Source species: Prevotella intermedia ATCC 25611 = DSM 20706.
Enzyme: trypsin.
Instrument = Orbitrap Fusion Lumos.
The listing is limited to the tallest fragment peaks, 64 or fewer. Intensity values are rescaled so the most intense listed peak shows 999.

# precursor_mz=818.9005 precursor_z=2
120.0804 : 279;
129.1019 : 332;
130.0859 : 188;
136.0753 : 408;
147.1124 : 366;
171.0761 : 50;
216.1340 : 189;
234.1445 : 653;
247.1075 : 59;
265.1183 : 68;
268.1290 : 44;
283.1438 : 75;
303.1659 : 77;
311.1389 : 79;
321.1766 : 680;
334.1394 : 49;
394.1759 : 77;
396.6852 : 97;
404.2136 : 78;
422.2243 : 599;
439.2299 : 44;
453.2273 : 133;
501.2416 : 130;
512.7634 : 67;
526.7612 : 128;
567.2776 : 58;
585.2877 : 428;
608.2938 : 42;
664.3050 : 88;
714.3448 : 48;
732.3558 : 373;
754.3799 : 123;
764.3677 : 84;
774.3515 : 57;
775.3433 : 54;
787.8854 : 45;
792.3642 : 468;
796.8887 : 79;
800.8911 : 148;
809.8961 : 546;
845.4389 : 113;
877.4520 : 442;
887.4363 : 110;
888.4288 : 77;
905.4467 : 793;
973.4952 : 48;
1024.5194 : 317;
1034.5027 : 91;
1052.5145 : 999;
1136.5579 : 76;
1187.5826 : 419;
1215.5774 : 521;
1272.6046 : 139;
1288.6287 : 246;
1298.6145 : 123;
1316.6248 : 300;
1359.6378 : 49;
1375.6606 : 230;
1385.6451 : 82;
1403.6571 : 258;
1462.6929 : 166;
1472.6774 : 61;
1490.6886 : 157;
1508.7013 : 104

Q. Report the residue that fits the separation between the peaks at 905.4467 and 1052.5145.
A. They sit 147.0678 apart, and that matches phenylalanine (F) (residue mass 147.0684).

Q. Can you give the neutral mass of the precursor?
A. Take the m/z, subtract 1.00728, multiply what remains by 2, and you get 1635.786 Da.

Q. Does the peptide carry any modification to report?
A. None to report.

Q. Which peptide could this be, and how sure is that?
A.
#1 ETNRYQIFYTSSK | 0.99

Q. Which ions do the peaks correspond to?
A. 120.0804 Imm-F, 129.1019 y1-H2O, 130.0859 y1-NH3, 136.0753 Imm-Y, 147.1124 y1, 216.1340 y2-H2O, 234.1445 y2, 247.1075 int YT-H2O, 265.1183 int YT, 283.1438 int FY-CO, 303.1659 y3-H2O, 311.1389 int FY, 321.1766 y3, 396.6852 b6^2, 404.2136 y4-H2O, 422.2243 y4, 453.2273 b7^2, 501.2416 b4, 526.7612 b8^2, 567.2776 y5-H2O, 585.2877 y5, 608.2938 b9^2, 664.3050 b5, 714.3448 y6-H2O, 732.3558 y6, 754.3799 y12^2, 764.3677 a6, 774.3515 b6-H2O, 775.3433 b6-NH3, 792.3642 b6, 809.8961 prec-H2O^2, 845.4389 y7, 877.4520 a7, 887.4363 b7-H2O, 888.4288 b7-NH3, 905.4467 b7, 973.4952 y8, 1024.5194 a8, 1034.5027 b8-H2O, 1052.5145 b8, 1136.5579 y9, 1187.5826 a9, 1215.5774 b9, 1288.6287 a10, 1298.6145 b10-H2O, 1316.6248 b10, 1375.6606 a11, 1385.6451 b11-H2O, 1403.6571 b11, 1462.6929 a12, 1472.6774 b12-H2O, 1490.6886 b12

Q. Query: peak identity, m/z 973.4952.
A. Ion: y8. m/z: 973.4952. Corresponds to the last 8 residues (QIFYTSSK), charge 1+.